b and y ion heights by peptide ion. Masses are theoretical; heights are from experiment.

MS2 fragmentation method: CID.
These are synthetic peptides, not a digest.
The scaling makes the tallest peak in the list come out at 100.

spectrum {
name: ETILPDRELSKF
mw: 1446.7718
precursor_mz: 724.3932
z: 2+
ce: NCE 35
mass/charge | Relative intensity (%) | ion
231.098 | 2 | b2
294.181 | 6 | y2
344.182 | 16 | b3
381.213 | 7 | y3
390.224 | 1 | y6++
413.227 | 1 | b7++
457.266 | 8 | b4
494.297 | 3 | y4
496.264 | 13 | y8++
552.806 | 16 | y9++
554.318 | 1 | b5
609.348 | 12 | y10++
623.340 | 2 | y5
641.854 | 11 | b11++
659.872 | 17 | y11++
669.345 | 3 | b6
779.441 | 17 | y6
825.446 | 2 | b7
894.468 | 3 | y7
954.489 | 7 | b8
991.521 | 100 | y8
1067.573 | 21 | b9
1104.605 | 13 | y9
1154.605 | 21 | b10
1217.689 | 2 | y10
1282.700 | 1 | b11
1318.737 | 1 | y11
}

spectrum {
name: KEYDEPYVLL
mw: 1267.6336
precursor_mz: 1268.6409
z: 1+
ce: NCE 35
mass/charge | Relative intensity (%) | ion
421.208 | 3 | b3
507.318 | 1 | y4
536.235 | 5 | b4
604.370 | 12 | y5
665.278 | 19 | b5
733.413 | 8 | y6
762.330 | 2 | b6
848.440 | 1 | y7
925.394 | 12 | b7
1011.503 | 1 | y8
1024.462 | 78 | b8
1137.546 | 100 | b9
1140.546 | 1 | y9
}

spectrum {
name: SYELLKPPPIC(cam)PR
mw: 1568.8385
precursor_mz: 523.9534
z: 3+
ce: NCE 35
mass/charge | Relative intensity (%) | ion
175.119 | 2 | y1
216.605 | 1 | y3++
251.103 | 15 | b2
272.172 | 1 | y2
273.147 | 1 | y4++
367.708 | 1 | b6++
370.200 | 2 | y6++
380.145 | 8 | b3
416.234 | 2 | b7++
418.726 | 26 | y7++
432.202 | 5 | y3
464.761 | 4 | b8++
482.773 | 12 | y8++
493.229 | 8 | b4
539.315 | 13 | y9++
545.286 | 3 | y4
569.829 | 1 | b10++
595.858 | 38 | y10++
606.313 | 10 | b5
642.339 | 5 | y5
660.379 | 100 | y11++
734.408 | 5 | b6
739.392 | 1 | y6
741.911 | 1 | y12++
831.461 | 1 | b7
836.445 | 5 | y7
928.514 | 1 | b8
964.540 | 1 | y8
1138.651 | 1 | b10
}

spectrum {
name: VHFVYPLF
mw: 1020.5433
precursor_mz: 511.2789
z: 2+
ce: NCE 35
mass/charge | Relative intensity (%) | ion
166.086 | 21 | y1
237.135 | 1 | b2
279.170 | 2 | y2
323.671 | 1 | b5++
372.197 | 31 | b6++
376.223 | 31 | y3
384.203 | 1 | b3
428.739 | 33 | b7++
461.745 | 1 | y7++
483.271 | 8 | b4
539.286 | 9 | y4
638.355 | 1 | y5
646.335 | 43 | b5
743.388 | 4 | b6
785.423 | 1 | y6
856.472 | 100 | b7
922.482 | 1 | y7
}